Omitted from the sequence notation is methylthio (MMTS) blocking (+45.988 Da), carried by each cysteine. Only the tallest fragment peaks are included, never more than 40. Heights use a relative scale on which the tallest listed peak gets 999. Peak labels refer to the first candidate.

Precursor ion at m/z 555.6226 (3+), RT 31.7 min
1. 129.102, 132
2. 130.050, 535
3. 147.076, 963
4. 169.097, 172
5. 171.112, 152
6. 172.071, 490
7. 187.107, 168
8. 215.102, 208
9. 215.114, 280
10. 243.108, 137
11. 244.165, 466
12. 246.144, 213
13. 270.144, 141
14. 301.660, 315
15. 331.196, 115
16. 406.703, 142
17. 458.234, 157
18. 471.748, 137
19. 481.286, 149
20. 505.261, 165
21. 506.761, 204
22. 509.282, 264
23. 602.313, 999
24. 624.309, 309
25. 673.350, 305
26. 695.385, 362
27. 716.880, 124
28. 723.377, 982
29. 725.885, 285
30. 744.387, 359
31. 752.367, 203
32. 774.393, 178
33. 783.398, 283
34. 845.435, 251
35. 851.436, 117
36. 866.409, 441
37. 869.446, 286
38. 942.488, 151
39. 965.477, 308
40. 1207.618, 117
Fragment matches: 244.165 -> y(2) | 331.196 -> y(3) | 505.261 -> y(5) | 602.313 -> y(6) | 301.660 -> y(6)++ | 673.350 -> y(7) | 744.387 -> y(8) | 845.435 -> y(9) | 942.488 -> y(10) | 471.748 -> y(10)++ | 1207.618 -> y(13) | 725.885 -> y(15)++ | 783.398 -> y(16)++ | 215.102 -> b(2) | 458.234 -> b(4) | 723.377 -> b(7) | 129.102 -> y(1)-H2O | 716.880 -> y(15)-H2O++ | 774.393 -> y(16)-H2O++ | 187.107 -> a(2) | 695.385 -> a(7) | 169.097 -> internal-PA | 270.144 -> internal-APT
Possible peptides: {"VDSRPPAPTAAPSSSPK": "near certain"}
Modified residues: none
Theoretical neutral mass: 1663.8529 Da
Share of listed intensity explained: 56%
Bond coverage: 11 of 16
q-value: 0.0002
Source protein: Lipoyl-binding domain-containing protein (AXG93_2210s1080, A0A176VWN7)
Location: 152-168
Taxon: Marchantia polymorpha
Cleavage: one end was not made by the enzyme
Stretches of unproven order: S3-R4, P5-A7, P16-K17

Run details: Sample organism: Marchantia polymorpha. Cleavage enzyme: trypsin. Instrument: Orbitrap Exploris 480 (fragmentation by HCD).